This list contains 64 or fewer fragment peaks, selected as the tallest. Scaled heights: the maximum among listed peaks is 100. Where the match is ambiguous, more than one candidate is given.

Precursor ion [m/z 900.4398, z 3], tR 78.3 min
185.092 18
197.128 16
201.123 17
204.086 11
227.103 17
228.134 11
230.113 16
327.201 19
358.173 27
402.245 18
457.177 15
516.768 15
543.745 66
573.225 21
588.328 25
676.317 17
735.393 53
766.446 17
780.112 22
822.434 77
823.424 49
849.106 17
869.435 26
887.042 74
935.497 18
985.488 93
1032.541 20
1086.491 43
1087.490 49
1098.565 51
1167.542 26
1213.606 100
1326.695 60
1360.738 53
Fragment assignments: 402.245 (y_3); 588.328 (y_4); 735.393 (y_5); 822.434 (y_6); 985.488 (y_7); 1098.565 (y_8); 1213.606 (y_9); 1326.695 (y_10); 935.497 (y_16++); 230.113 (b_2); 358.173 (b_4); 1086.491 (b_11); 201.123 (SL internal); 228.134 (LN internal); 1087.490 (b_11 13C)
Match: (cam)-ATGATQQDANASSLLDIYSFWLNR
Estimated probability: 0.50
Could also be: nothing close
Neutral mass: 2698.298 Da

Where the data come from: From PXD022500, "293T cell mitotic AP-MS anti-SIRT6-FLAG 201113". Sample from Homo sapiens. The study asks how SIRT6 and the anaphase-promoting complex (APC/C) regulate each other during mitosis. HEK293T cells stably expressing FLAG-tagged SIRT6 or an empty vector were arrested in mitosis with paclitaxel, and anti-FLAG immunoprecipitates were analysed by affinity purification mass spectrometry to find SIRT6 interaction partners. The sample: strain: HEK293T; material: cells; treatment: paclitaxel (mitotic arrest); time: mitosis; medium: DMEM with 10% fetal bovine serum; extract: anti-FLAG immunoprecipitation, in-gel digest. Peptides were produced with trypsin as the protease. Instrument = Q Exactive HF; fragmentation = HCD.